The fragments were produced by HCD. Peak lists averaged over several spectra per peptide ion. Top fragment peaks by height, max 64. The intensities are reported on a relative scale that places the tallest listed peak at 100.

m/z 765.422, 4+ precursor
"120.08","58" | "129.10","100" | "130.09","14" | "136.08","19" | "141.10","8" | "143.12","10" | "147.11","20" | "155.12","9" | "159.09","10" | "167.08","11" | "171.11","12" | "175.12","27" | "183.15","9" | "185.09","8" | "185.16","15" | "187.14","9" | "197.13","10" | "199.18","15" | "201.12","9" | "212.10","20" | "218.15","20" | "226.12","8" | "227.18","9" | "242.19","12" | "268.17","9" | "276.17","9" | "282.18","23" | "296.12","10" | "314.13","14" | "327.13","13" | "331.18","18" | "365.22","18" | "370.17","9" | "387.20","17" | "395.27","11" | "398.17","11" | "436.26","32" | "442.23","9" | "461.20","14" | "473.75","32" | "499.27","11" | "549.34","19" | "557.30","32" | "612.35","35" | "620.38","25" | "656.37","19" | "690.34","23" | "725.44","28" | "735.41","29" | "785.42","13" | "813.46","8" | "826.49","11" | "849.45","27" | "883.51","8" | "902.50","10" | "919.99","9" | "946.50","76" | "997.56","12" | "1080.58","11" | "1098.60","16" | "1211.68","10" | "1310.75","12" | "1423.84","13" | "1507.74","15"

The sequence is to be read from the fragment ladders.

For the precursor at m/z 765.422 in charge state 4+, the neutral mass is 3057.659 Da.

y series, C-terminal end first, starting from the mass of water plus a proton (19.018):
y1 147.11: +128.09 = K
y2 218.15: +71.04 = A
y3 365.22: +147.07 = F
y4 436.26: +71.04 = A
y5 549.34: +113.08 = L/I
y6 620.38: +71.04 = A
y7 735.41: +115.03 = a gap consistent with D
y8 849.45: +114.04 = N
y9 946.50: +97.05 = P
y? 1507.74: +561.24 = an open gap
Delta (MH+ - last y): 1550.93 = an open gap

From a start of one proton (1.007), the b ions read from the N-terminal end:
b? 331.18: +330.17 = an open gap
b? 499.27: +168.09 = a gap consistent with A + P
b? 612.35: +113.08 = L/I
b? 725.44: +113.09 = L/I
b? 826.49: +101.05 = T
b? 883.51: +57.02 = G
b? 997.56: +114.05 = N
b? 1098.60: +101.04 = T
b? 1211.68: +113.08 = L/I
b? 1310.75: +99.07 = V
b? 1423.84: +113.09 = L/I

Joining the ladders at b 1423.84 and y 1507.74: 128.09 = K

Putting the steps together: (330.17 Da)(168.09 Da)LLTGNTLVLK(561.24 Da)PN(115.03 Da)ALAFAK. This is not a full sequence. L stands for leucine or isoleucine, which have the same mass.

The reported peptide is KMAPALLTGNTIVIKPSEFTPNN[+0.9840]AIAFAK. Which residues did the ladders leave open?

330.17 Da is KMA, whose residues add up to 330.173.
168.09 Da is PA, whose residues add up to 168.090.
561.24 Da is PSEFT, whose residues add up to 561.243.
115.03 Da is N[+0.9840], whose residues add up to 115.027.
Total: 3057.657 Da calculated, 3057.659 Da from the precursor.

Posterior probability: 0.90
Next best: KMAPALLTGNTIVIKPSEFTPN[+0.9840]NAIAFAK, 0.10
Peaks accounted for under the best match: 120.08 is immonium F; 129.10 is y1-H2O; 130.09 is y1-NH3; 147.11 is y1; 167.08 is int(PS-H2O); 185.09 is int(PS); 199.18 is int(LL-CO); 201.12 is y2-NH3; 212.10 is int(PN); 218.15 is y2; 227.18 is int(LL); 242.19 is int(IK); 282.18 is int(PAL); 296.12 is int(PSE-H2O); 314.13 is int(PSE); 327.13 is int(PNN[+0.9840]); 331.18 is b3; 365.22 is y3; 395.27 is int(PALL); 398.17 is int(PNN[+0.9840]A); 436.26 is y4; 442.23 is int(KPSE); 461.20 is int(PSEF); 473.75 is y9^2+; 499.27 is b5; 549.34 is y5; 612.35 is b6; 620.38 is y6; 725.44 is b7; 735.41 is y7; 826.49 is b8; 849.45 is y8; 883.51 is b9; 946.50 is y9; 997.56 is b10; 1080.58 is b11-H2O; 1098.60 is b11; 1211.68 is b12; 1310.75 is b13; 1423.84 is b14; 1507.74 is y14